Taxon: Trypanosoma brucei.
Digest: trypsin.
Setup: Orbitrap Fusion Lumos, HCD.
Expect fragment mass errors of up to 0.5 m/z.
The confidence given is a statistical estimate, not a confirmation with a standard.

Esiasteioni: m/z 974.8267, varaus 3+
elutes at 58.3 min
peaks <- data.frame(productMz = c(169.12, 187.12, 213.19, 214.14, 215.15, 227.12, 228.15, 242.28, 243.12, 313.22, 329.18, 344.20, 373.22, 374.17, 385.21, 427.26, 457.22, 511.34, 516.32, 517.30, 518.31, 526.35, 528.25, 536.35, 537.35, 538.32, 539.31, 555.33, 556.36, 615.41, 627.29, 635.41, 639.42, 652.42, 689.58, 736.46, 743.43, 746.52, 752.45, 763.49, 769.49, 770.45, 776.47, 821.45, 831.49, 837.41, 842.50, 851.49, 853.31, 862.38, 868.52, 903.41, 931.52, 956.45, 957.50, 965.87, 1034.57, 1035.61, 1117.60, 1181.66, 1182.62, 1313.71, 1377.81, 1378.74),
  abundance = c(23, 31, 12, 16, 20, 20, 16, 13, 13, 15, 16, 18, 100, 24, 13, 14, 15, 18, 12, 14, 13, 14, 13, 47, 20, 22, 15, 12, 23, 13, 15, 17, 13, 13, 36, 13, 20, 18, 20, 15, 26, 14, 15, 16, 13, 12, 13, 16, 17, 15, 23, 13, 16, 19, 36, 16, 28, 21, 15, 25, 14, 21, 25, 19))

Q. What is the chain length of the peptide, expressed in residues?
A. It has 26 residues.

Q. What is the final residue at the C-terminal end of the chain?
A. Residue: lysine (K).

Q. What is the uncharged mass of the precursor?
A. Subtract 1.00728 from the m/z and multiply the result by 3: 2921.458 Da.

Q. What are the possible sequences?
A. TLQNVNVVIATYNDPVM(ox)GDVQVYPEK
Estimated probability: 99%

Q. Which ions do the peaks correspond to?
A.
y3	373.22
y4	536.35
y5	635.41
y6	763.49
y9	1034.57
y10	1181.66
y12	1377.81
y12 2+	689.58
b2	215.15
b4	457.22
b5	556.36
b7	769.49
b8	868.52
b5-H2O	538.32
b6-H2O	652.42
b7-NH3	752.45
b8-NH3	851.49
a2 or y3 2+	187.12
y7 or b16-H2O 2+	862.38
y3 isotope	374.17
y4 isotope	537.35
b7 isotope	770.45
y10 isotope	1182.62
y12 isotope	1378.74